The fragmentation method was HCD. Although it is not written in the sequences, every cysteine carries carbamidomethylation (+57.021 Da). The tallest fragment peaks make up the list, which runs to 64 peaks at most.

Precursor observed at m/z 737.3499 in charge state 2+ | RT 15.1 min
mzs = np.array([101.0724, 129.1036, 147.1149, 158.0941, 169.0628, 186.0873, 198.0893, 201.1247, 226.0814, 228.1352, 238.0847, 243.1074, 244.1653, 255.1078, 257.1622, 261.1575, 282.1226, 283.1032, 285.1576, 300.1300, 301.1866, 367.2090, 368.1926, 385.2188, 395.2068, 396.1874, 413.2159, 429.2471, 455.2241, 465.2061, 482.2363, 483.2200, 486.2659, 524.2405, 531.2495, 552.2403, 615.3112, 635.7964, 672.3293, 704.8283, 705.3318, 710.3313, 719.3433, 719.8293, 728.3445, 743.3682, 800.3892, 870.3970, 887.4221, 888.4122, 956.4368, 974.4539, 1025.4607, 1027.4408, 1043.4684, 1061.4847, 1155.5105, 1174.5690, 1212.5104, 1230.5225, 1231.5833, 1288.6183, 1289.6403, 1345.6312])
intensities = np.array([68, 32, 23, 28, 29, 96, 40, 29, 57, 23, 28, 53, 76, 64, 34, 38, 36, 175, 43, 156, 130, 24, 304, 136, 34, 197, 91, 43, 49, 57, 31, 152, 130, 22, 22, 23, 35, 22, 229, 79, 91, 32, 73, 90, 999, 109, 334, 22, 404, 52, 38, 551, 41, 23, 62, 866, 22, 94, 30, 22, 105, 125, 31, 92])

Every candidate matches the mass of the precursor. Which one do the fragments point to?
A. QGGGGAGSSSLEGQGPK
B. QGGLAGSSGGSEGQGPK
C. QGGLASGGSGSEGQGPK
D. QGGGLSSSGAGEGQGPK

D; QGGGLSSSGAGEGQGPK. Matched fragment ions of the b and y series: 14 for A, 13 for B, 13 for C and 22 for D.

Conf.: 0.99
Fragment assignments:
- a1, 101.0724
- y1-H2O, 129.1036
- y1, 147.1149
- a2, 158.0941
- b2-NH3, 169.0628
- b2, 186.0873
- internal LS, 201.1247
- b3-NH3, 226.0814
- internal GGL, 228.1352
- b3, 243.1074
- y2, 244.1653
- b4-H2O, 282.1226
- b4-NH3, 283.1032
- internal GGGL, 285.1576
- b4, 300.1300
- y3, 301.1866
- a5, 385.2188
- b5-H2O, 395.2068
- b5-NH3, 396.1874
- b5, 413.2159
- y4, 429.2471
- b6-H2O, 482.2363
- b6-NH3, 483.2200
- y5, 486.2659
- y12(2+), 531.2495
- y6, 615.3112
- y15-H2O(2+), 635.7964
- y7, 672.3293
- precursor-H2O(2+), 728.3445
- y8, 743.3682
- y9, 800.3892
- y10-NH3, 870.3970
- y10, 887.4221
- y11-H2O, 956.4368
- y11, 974.4539
- b13-H2O, 1027.4408
- y12-H2O, 1043.4684
- y12, 1061.4847
- b14-H2O, 1155.5105
- y13, 1174.5690
- b15-H2O, 1212.5104
- b15, 1230.5225
- y14, 1231.5833
- y15, 1288.6183
- y16, 1345.6312